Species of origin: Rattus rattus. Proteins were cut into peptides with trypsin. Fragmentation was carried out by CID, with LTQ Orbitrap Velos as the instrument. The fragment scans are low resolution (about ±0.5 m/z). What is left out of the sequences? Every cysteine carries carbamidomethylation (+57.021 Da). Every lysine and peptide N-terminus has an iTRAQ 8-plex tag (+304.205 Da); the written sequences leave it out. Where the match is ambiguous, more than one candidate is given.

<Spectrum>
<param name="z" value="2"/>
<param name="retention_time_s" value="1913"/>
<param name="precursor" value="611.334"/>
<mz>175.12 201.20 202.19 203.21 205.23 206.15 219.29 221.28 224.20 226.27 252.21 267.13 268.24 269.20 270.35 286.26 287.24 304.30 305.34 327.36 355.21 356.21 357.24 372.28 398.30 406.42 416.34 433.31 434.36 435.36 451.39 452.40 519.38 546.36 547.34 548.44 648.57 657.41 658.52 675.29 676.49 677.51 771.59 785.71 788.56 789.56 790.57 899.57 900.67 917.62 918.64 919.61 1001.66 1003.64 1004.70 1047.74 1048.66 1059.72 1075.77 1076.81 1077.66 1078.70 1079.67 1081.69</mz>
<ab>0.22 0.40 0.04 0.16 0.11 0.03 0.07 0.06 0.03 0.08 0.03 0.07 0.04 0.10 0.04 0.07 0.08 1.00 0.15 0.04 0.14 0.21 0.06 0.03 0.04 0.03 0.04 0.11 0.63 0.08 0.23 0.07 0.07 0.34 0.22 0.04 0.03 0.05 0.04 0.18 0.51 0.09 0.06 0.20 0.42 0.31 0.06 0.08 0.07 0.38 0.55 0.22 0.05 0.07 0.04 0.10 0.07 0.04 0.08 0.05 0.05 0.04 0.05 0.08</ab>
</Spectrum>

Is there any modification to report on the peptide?
No.

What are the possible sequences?
ELEIEER
Probability correct: 99%

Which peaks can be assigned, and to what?
y1 at 175.12, y2-H2O at 286.26, y2-NH3 at 287.24, y2 at 304.30, a1 at 406.42, y3-NH3 at 416.34, y3 at 433.31, b1 at 434.36, b1 M+1 at 435.36, a2 at 519.38, y4 at 546.36, a3 at 648.57, y5-H2O at 657.41, y5 at 675.29, b3 at 676.49, b3 M+1 at 677.51, b4-H2O at 771.59, y6 at 788.56, b5 at 918.64, b5 M+1 at 919.61, b6 at 1047.74, b6 M+1 at 1048.66